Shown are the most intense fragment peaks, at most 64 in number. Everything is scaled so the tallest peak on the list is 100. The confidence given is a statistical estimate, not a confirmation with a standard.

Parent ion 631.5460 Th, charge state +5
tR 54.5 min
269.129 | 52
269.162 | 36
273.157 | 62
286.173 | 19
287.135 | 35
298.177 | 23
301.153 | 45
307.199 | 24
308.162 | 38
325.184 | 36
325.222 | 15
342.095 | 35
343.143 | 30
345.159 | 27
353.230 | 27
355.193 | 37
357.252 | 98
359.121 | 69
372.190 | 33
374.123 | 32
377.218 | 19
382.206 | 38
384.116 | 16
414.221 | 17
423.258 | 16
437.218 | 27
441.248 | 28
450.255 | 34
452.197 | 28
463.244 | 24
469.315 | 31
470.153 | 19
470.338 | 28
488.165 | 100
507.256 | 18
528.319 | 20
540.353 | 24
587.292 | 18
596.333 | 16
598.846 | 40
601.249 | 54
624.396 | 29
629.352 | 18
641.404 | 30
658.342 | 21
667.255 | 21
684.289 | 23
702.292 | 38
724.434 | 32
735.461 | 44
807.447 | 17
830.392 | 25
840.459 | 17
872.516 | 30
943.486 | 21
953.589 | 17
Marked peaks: 287.135 = int. GGAT; 301.153 = int. SGGV; 342.095 = b3-NH3; 343.143 = int. MPN; 345.159 = int. GGVM; 357.252 = y3; 359.121 = b3; 374.123 = int. DEE; 463.244 = b8-H2O++; 470.153 = b4-H2O; 470.338 = y4; 488.165 = b4; 598.846 = y10++; 601.249 = b5; 684.289 = b6-H2O; 702.292 = b6; 735.461 = y6; 830.392 = b7; 872.516 = y7; 943.486 = b8
Best hit: NDEELTKLLGGATIASGGVMPNIHQHLLPK (fairly confident)
Molecular formula: C138H229N39O43S
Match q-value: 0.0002
Protein's organism: Hordeum vulgare
Order not shown by the fragments: N1-E3, L9-M20, P21-I23, Q25-H26, L28-K30

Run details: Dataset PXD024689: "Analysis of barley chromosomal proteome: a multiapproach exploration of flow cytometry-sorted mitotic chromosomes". Source species: Hordeum vulgare. Recorded for this sample: strain: Morex. Protease used: trypsin. MS/MS acquired on maXis.